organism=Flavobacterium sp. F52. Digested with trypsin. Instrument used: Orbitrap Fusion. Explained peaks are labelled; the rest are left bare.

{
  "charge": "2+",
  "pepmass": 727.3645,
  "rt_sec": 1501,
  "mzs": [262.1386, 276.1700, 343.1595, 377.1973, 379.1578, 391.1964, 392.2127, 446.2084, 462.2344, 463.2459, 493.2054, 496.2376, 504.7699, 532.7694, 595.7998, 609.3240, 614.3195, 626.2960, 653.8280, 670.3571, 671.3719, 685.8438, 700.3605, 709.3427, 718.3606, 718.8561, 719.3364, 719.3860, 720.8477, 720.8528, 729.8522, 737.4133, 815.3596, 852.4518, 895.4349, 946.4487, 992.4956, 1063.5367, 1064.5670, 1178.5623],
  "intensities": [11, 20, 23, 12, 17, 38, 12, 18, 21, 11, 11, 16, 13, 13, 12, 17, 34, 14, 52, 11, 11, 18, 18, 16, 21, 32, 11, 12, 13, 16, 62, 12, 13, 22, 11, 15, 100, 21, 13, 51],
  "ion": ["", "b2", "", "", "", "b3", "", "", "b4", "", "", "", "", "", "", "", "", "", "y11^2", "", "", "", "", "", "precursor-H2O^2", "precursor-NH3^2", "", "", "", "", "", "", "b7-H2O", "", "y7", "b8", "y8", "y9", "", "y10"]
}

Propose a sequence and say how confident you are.
FKDAPNC[+57.0215]LYLGR - high, 99%

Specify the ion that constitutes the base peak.
The identity of the m/z 992.4956 peak is y8: the last 8 residues (PNCLYLGR), charge 1+.